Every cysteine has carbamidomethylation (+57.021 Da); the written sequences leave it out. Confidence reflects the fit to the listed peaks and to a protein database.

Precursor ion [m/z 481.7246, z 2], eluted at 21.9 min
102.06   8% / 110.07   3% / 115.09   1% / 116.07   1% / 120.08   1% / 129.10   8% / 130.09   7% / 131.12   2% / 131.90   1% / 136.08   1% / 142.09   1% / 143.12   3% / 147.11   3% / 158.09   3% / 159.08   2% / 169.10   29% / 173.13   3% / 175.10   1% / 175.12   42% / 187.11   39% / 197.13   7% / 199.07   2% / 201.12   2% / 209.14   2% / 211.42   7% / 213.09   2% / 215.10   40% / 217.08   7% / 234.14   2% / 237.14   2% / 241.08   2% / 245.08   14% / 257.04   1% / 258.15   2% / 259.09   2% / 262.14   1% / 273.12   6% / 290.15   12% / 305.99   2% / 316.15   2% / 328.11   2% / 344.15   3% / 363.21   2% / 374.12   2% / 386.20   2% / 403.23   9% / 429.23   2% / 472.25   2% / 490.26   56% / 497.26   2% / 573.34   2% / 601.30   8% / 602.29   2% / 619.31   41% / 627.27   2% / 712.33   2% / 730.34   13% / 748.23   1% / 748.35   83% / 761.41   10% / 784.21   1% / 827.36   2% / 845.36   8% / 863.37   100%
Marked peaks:
  102.06 E immonium
  158.09 y1-NH3+
  173.13 internal-SL-CO
  175.12 y1+
  187.11 a2+
  199.07 internal-ES-H2O
  201.12 internal-SL
  215.10 b2+
  217.08 internal-ES
  241.08 internal-EE-H2O
  245.08 internal-DE
  259.09 internal-EE
  273.12 y2-NH3+
  290.15 y2+
  316.15 a3+
  344.15 b3+
  374.12 internal-DEE
  386.20 y3-NH3+
  403.23 y3+
  472.25 y4-H2O+
  490.26 y4+
  601.30 y5-H2O+
  619.31 y5+
  730.34 y6-H2O+
  748.35 y6+
  845.36 y7-H2O+
  863.37 y7+
Proposed peptides:
#1 VDEESLDR, 0.99
Molecular formula: C38H63N11O18; Calculated monoisotopic mass: 961.4353 Da; Precursor error: -0.6 ppm; Backbone bonds with an ion: 7 of 7; Protein's organism: Clostridioides difficile; Precursor neutral mass: 961.435 Da

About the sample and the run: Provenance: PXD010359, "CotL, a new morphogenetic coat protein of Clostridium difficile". The sample derives from Clostridioides difficile 630. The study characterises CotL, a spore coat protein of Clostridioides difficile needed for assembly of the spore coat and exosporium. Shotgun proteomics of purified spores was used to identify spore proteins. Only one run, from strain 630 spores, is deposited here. Sample details: strain: 630; material: spores; extract: total spore proteins, urea 8 M. Protease for the digest: trypsin. Spectra from Q Exactive HF, fragmentation method HCD.